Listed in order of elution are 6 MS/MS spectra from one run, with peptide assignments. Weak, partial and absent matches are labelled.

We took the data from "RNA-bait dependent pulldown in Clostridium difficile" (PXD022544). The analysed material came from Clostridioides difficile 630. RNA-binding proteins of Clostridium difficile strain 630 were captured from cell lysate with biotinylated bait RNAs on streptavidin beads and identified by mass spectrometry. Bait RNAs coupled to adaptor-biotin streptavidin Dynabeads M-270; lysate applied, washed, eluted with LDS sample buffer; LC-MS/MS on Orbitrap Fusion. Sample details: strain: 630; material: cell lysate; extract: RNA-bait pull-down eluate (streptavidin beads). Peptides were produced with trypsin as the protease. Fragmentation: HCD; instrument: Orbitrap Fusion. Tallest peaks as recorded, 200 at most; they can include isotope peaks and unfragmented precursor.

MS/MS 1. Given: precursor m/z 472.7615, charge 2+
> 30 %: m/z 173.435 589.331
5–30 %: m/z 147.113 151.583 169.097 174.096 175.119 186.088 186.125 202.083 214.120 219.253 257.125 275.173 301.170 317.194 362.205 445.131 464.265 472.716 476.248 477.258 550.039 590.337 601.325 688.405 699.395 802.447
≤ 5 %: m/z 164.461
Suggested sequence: AANVLNSGAK
How sure: 0.99
Modifications: none
Formula: C39H69N13O14
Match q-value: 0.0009
Ions assigned: 147.113 (y1) | 186.088 (internal AN) | 186.125 (internal NV-CO) | 202.083 (internal NS) | 214.120 (internal NV) | 257.125 (b3) | 275.173 (y3) | 362.205 (y4) | 476.248 (y5) | 589.331 (y6) | 590.337 (y6 isotope) | 688.405 (y7) | 802.447 (y8)

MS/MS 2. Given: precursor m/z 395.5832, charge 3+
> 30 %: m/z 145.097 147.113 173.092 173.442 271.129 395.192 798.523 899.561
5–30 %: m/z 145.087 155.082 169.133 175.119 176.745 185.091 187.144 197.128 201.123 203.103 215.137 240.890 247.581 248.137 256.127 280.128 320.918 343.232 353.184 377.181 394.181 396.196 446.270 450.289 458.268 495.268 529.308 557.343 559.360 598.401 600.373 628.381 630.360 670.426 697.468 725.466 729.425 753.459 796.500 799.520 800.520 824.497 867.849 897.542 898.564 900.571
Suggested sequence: ITATTVRVPVK
How sure: 0.99
Modifications: none
Formula: C53H97N15O15
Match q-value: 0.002
Ions assigned: 147.113 (y1) | 187.144 (a2) | 197.128 (b2-H2O) | 215.137 (b2) | 343.232 (y3) | 450.289 (y8^2+) | 458.268 (internal TTVR) | 598.401 (y5) | 697.468 (y6) | 798.523 (y7) | 799.520 (y7 isotope) | 800.520 (y7 2nd isotope) | 824.497 (b8-H2O) | 899.561 (y8) | 900.571 (y8 isotope)

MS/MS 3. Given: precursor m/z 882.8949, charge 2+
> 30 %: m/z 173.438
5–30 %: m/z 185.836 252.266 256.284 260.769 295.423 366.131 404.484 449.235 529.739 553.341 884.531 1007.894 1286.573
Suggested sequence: YSDISEDTEYISQSK
How sure: 0.60
Could also be: other - 0.40
Ions assigned: 366.131 (b3) | 449.235 (y4) | 1286.573 (y11)

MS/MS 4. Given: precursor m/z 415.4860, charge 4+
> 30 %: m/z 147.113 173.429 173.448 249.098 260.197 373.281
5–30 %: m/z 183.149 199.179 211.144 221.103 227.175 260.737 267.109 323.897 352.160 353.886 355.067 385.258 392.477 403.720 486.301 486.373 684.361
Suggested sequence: EHGGKNPLQDPLILK
How sure: 0.90
Modifications: none
Formula: C74H123N21O22
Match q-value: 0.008
Ions assigned: 147.113 (y1) | 249.098 (b2-H2O) | 260.197 (y2) | 267.109 (b2) | 352.160 (b7-NH3^2+) | 373.281 (y3)

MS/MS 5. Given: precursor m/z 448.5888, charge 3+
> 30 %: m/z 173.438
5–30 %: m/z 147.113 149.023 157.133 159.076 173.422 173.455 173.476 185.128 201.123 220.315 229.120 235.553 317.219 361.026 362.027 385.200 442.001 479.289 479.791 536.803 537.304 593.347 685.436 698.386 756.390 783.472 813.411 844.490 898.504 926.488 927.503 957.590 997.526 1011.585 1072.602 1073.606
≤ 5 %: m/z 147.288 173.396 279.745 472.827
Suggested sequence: SAIDILREEGIK
How sure: 0.99
Modifications: none
Formula: C58H102N16O20
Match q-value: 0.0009
Ions assigned: 147.113 (y1) | 159.076 (b2) | 317.219 (y3) | 479.289 (y8^2+) | 479.791 (y8^2+ isotope) | 536.803 (y9^2+) | 537.304 (y9^2+ isotope) | 593.347 (y10^2+) | 844.490 (y7) | 898.504 (b8) | 957.590 (y8) | 1072.602 (y9) | 1073.606 (y9 isotope)

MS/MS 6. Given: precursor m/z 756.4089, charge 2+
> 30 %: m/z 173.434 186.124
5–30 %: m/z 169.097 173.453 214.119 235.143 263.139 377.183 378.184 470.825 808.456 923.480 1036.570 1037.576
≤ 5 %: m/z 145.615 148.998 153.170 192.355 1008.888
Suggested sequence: NVYVLDGGITSFVK
How sure: 0.90
Modifications: none
Formula: C70H110N16O21
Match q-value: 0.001
Ions assigned: 186.124 (a2) | 214.119 (b2) | 235.143 (internal VY-CO) | 263.139 (internal VY) | 377.183 (b3) | 378.184 (b3 isotope) | 808.456 (y8) | 923.480 (y9) | 1036.570 (y10) | 1037.576 (y10 isotope)